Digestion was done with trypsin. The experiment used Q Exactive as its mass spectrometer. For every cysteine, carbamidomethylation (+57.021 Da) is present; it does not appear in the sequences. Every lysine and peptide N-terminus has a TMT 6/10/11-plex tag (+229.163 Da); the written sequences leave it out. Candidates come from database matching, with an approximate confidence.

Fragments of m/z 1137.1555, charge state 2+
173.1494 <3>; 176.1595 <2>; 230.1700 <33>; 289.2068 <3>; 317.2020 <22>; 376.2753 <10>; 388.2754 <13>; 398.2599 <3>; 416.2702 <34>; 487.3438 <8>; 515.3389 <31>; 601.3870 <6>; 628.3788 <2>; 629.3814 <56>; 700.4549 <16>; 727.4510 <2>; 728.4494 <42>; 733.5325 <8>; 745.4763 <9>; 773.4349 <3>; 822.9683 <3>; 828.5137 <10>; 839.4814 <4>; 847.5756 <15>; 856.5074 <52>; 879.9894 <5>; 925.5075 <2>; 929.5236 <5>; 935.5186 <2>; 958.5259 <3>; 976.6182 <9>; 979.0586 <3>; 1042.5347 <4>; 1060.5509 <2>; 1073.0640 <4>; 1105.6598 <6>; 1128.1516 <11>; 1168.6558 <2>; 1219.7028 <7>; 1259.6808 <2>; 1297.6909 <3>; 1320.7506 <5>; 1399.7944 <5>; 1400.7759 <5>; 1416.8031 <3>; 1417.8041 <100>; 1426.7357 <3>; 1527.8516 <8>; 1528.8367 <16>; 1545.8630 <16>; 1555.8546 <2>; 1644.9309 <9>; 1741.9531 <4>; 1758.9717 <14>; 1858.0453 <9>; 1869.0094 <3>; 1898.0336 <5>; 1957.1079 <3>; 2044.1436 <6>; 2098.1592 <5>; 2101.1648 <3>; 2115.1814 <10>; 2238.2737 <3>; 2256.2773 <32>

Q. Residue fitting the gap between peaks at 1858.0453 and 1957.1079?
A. The residue matching the gap of 99.0626 is valine (V), residue mass 99.0684.

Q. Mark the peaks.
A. 376.2753 is y1 | 733.5325 is y2 | 847.5756 is y3 | 976.6182 is y4 | 1105.6598 is y5 | 1219.7028 is y6 | 1320.7506 is y7 | 1417.8041 is y8 | 1545.8630 is y9 | 773.4349 is y9++ | 1644.9309 is y10 | 822.9683 is y10++ | 1758.9717 is y11 | 879.9894 is y11++ | 1858.0453 is y12 | 929.5236 is y12++ | 1957.1079 is y13 | 979.0586 is y13++ | 317.2020 is b1 | 416.2702 is b2 | 515.3389 is b3 | 629.3814 is b4 | 728.4494 is b5 | 856.5074 is b6 | 1168.6558 is b9 | 1297.6909 is b10 | 1426.7357 is b11 | 1898.0336 is b13 | 1399.7944 is y8-H2O | 1400.7759 is y8-NH3 | 1527.8516 is y9-H2O | 1528.8367 is y9-NH3 | 1741.9531 is y11-NH3 | 398.2599 is b2-H2O | 839.4814 is b6-NH3 | 289.2068 is a1 | 388.2754 is a2 | 487.3438 is a3 | 601.3870 is a4 | 700.4549 is a5 | 828.5137 is a6 | 1128.1516 is precursor-H2O++ | 230.1700 is whole tag

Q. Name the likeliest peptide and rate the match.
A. SVVNVQPTNEENKK
Confidence: 99%

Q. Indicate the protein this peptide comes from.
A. Serine-aspartate repeat-containing protein D (sdrD, Q99W47), residues 165 to 178.

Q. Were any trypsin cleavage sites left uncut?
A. 1, on the C-terminal side of K13.